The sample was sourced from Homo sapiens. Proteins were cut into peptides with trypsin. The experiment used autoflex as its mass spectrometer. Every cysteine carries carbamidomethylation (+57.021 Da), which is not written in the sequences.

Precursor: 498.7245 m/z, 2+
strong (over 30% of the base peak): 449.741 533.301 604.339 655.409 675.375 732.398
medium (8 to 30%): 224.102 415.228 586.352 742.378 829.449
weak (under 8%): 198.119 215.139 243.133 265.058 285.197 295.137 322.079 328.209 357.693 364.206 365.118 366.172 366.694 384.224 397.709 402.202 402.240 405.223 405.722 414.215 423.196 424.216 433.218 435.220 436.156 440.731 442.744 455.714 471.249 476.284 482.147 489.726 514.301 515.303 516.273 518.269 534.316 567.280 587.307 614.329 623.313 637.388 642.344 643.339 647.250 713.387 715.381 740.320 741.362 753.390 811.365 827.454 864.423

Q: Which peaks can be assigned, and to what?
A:
y4: 476.28
y5: 533.30
y6: 604.34
y7: 675.38
y8: 732.40
y9: 829.45
y9^2: 415.23
b2: 265.06
b3: 322.08
y5-NH3: 516.27
y6-NH3: 587.31
y8-H2O^2: 357.69
b3-H3PO4: 224.10
b4-H3PO4: 295.14
b5-H3PO4: 366.17
b6-H3PO4: 423.20
precursor-H3PO4^2: 449.74
precursor-H2O^2: 489.73
internal LT: 215.14

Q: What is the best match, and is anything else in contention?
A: S[+79.9663]PGAAGLTSR (firm)

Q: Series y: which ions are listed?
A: y4, y5, y6, y7, y8 and y9.

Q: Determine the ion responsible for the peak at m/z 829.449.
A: m/z 829.449 is labelled y9, which refers to the last 9 residues (PGAAGLTSR), charge 1+.

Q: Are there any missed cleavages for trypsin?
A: No missed sites.